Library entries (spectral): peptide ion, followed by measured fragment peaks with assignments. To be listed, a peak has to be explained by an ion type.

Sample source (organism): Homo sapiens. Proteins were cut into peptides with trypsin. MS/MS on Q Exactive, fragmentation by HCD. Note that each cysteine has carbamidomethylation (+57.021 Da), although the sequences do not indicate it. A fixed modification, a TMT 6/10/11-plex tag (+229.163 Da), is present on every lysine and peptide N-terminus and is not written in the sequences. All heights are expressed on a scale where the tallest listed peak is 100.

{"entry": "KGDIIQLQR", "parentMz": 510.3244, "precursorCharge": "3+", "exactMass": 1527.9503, "Mz": [158.092, 175.119, 230.170, 242.150, 286.150, 355.232, 380.241, 416.262, 436.784, 493.325, 527.292, 544.320, 557.354, 613.898, 657.404, 759.477, 770.488, 942.531], "intensity": [6.53, 35.86, 26.05, 3.48, 6.89, 2.28, 100.00, 6.59, 39.89, 29.32, 3.11, 7.56, 38.72, 3.25, 8.48, 7.93, 25.44, 11.83], "label": ["y1-NH3", "y1", "tag ion", "internal-IQ", "y2-NH3", "internal-IIQ", "b3++", "y3", "b4++", "b5++", "y4-NH3", "y4", "b6++", "b7++", "y5", "b3", "y6", "y8"]}
Est. probability: 0.99

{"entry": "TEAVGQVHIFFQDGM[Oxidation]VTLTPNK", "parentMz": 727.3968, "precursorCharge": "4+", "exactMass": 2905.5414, "Mz": [120.081, 186.087, 223.155, 230.170, 251.150, 285.676, 294.189, 331.218, 344.714, 376.275, 460.260, 473.292, 490.319, 526.290, 531.297, 582.832, 587.371, 630.366, 656.367, 687.385, 688.422, 729.902, 787.452, 793.929, 801.503, 815.446, 851.446, 879.955, 886.524, 902.551, 914.514, 1051.573], "intensity": [8.15, 5.49, 7.76, 22.28, 6.26, 3.25, 18.25, 3.70, 3.07, 27.54, 7.57, 4.19, 22.38, 46.56, 17.77, 16.85, 100.00, 23.17, 9.88, 12.15, 21.11, 3.77, 6.90, 3.67, 18.80, 46.26, 5.13, 2.87, 3.87, 5.36, 42.07, 4.63], "label": ["imm. F", "internal-GQ", "internal-HI-CO", "tag ion", "internal-HI", "y3-NH3++", "y3++", "b1", "y4++", "y1", "b2", "y2-NH3", "y2", "b8++", "b3", "b9++", "y3", "b4", "b10++", "b5", "y4", "b11++", "a6", "b12++", "y5", "b6", "b13++", "b14++", "a7", "y6", "b7", "b8"]}
Est. probability: 0.90

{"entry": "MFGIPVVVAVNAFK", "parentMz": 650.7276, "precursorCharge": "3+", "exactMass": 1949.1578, "Mz": [120.081, 143.118, 169.133, 171.113, 197.129, 214.118, 230.170, 270.181, 285.156, 296.197, 361.210, 376.276, 508.274, 523.344, 565.301, 594.382, 678.384, 708.423, 807.492, 874.505, 878.531, 973.574, 977.599], "intensity": [4.43, 1.76, 9.21, 3.76, 10.77, 2.00, 21.96, 1.91, 3.21, 10.83, 4.45, 45.24, 2.64, 37.33, 33.52, 18.33, 100.00, 32.54, 5.11, 61.57, 8.89, 35.35, 2.64], "label": ["imm. F", "internal-GI-CO", "internal-PV-CO", "internal-GI", "internal-PV", "internal-VN", "tag ion", "internal-VVA", "internal-AVN", "internal-PVV", "b1", "y1", "b2", "y2", "b3", "y3", "b4", "y4", "y5", "b6", "y6", "b7", "y7"]}
Est. probability: 0.99

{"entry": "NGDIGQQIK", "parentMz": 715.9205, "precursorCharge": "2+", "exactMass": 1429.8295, "Mz": [230.170, 316.219, 344.213, 376.276, 489.360, 516.262, 600.391, 617.417, 629.345, 686.368, 706.915, 707.411, 745.480, 786.434, 802.497, 814.425, 914.490, 915.580, 942.484, 1055.569, 1087.631], "intensity": [100.00, 2.69, 15.47, 55.41, 18.93, 74.01, 2.22, 12.73, 11.38, 12.36, 2.68, 19.65, 6.90, 2.72, 16.91, 19.26, 6.44, 18.47, 23.59, 7.91, 8.00], "label": ["tag ion", "a1", "b1", "y1", "y2", "b3", "y3-NH3", "y3", "b4", "b5", "precursor-H2O++", "precursor-NH3++", "y4", "a6", "y5", "b6", "a7", "y6", "b7", "b8", "y8"]}
Est. probability: 0.99

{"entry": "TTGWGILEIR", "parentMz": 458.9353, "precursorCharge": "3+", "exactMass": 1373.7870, "Mz": [143.118, 158.092, 159.091, 171.113, 175.119, 215.139, 227.175, 230.170, 243.134, 271.176, 288.203, 303.223, 315.184, 331.217, 399.237, 414.254, 417.245, 432.265, 461.291, 471.276, 489.287, 530.330, 643.411, 647.371, 675.365, 700.435, 704.392, 732.388, 817.474, 845.472], "intensity": [18.08, 13.70, 53.76, 5.66, 49.19, 8.46, 3.70, 30.08, 19.87, 20.29, 93.70, 4.39, 4.32, 17.25, 4.07, 6.01, 36.84, 23.23, 6.40, 5.81, 65.28, 100.00, 8.25, 24.58, 25.66, 45.09, 4.26, 89.11, 7.14, 6.65], "label": ["internal-GI-CO", "y1-NH3", "imm. W", "internal-GI", "y1", "internal-LE-CO", "internal-IL", "tag ion", "internal-LE", "y2-NH3", "y2", "a1", "y8+++", "b1", "y3-H2O", "b2-H2O", "y3", "b2", "a3", "b3-H2O", "b3", "y4", "y5", "a4", "b4", "y6", "a5", "b5", "a6", "b6"]}
Est. probability: 0.99

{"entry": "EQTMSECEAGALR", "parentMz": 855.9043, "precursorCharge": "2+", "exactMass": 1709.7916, "Mz": [158.092, 175.119, 230.170, 271.176, 290.081, 331.217, 359.212, 359.234, 361.117, 416.261, 459.276, 470.272, 487.267, 487.301, 560.325, 570.308, 588.319, 719.358, 776.372, 788.382, 806.394, 846.898, 847.392, 905.415, 917.426, 935.436, 992.443, 1067.469, 1095.462, 1123.483, 1196.514, 1224.518, 1295.545, 1352.580, 1423.609, 1536.665], "intensity": [17.80, 77.82, 100.00, 24.49, 18.26, 38.21, 71.12, 5.35, 4.97, 6.81, 17.25, 5.21, 34.38, 55.08, 5.35, 5.79, 41.17, 38.81, 37.57, 7.34, 23.38, 5.61, 18.01, 13.82, 5.92, 43.33, 24.28, 11.67, 16.45, 29.33, 6.35, 53.64, 17.61, 49.58, 12.84, 18.00], "label": ["y1-NH3", "y1", "tag ion", "y2-NH3", "internal-EC", "a1", "b1", "y3", "internal-CEA", "y4", "a2", "y5-NH3", "b2", "y5", "a3", "b3-H2O", "b3", "b4", "y7", "b5-H2O", "b5", "precursor-H2O++", "precursor-NH3++", "y8", "b6-H2O", "b6", "y9", "a7", "b7", "y10", "a8", "b8", "b9", "b10", "b11", "b12"]}
Est. probability: 0.99